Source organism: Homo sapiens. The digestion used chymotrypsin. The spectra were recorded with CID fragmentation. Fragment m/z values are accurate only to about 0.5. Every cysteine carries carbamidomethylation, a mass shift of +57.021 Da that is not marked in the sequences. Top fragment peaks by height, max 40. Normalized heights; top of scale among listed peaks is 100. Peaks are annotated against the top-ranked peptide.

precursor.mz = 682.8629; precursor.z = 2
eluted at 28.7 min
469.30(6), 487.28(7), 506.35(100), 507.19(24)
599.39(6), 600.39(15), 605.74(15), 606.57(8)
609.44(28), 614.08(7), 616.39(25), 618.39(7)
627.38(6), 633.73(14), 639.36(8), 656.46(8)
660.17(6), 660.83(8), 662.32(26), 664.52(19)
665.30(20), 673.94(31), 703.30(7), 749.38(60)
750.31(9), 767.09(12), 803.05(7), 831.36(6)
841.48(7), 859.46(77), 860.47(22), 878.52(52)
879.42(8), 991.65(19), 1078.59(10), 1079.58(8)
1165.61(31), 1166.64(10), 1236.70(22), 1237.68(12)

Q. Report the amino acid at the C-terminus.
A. Phenylalanine, i.e. F.

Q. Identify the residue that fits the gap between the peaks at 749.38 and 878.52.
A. The gap equals 129.14 and corresponds to glutamate (E), which has a residue mass of 129.04.

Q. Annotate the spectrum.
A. 506.35: y4; 662.32: y6; 749.38: y7; 878.52: y8; 991.65: y9; 1078.59: y10; 1165.61: y11; 1236.70: y12; 616.39: b6; 703.30: b7; 859.46: b9; 600.39: b12(2+); 469.30: b5-H2O; 599.39: b6-NH3; 841.48: b9-H2O; 673.94: p-H2O(2+); 507.19: y4 iso1; 750.31: y7 iso1; 879.42: y8 iso1; 1079.58: y10 iso1; 1166.64: y11 iso1; 1237.68: y12 iso1

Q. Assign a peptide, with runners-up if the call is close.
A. KASSLESGVPSRF, high